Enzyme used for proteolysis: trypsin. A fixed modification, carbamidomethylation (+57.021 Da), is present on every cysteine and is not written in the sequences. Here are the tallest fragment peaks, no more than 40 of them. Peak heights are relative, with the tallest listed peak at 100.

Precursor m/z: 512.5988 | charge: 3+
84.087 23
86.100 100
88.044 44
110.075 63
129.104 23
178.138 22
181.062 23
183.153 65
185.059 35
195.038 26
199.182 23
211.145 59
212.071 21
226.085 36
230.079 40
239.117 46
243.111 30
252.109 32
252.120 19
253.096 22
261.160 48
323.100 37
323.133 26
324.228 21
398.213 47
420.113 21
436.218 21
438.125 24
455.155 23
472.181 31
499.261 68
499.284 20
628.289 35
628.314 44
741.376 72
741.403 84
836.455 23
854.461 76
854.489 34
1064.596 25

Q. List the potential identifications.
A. DNQNPLILETHNK [99%]

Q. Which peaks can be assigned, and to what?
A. 854.461: y7, 741.376: y6, 499.261: y4, 261.160: y2, 398.213: y3, 628.314: y5, 230.079: b2, 472.181: b4, 1064.596: y9, 836.455: y7-18, 455.155: b4-17, 324.228: internal-PLI

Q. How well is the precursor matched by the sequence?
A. The calculated m/z is 512.5986, so the error is +0.4 ppm.

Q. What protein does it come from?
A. Glucose-6-phosphate 1-dehydrogenase (zwf, A0ABD6HKD0, Helicobacter pylori), residues 345 to 357.

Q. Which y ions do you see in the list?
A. y2, y3, y4, y5, y6, y7 and y9.

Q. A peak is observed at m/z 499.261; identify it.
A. The annotation at m/z 499.261 is y4, which stands for the last 4 residues (THNK), charge 1+.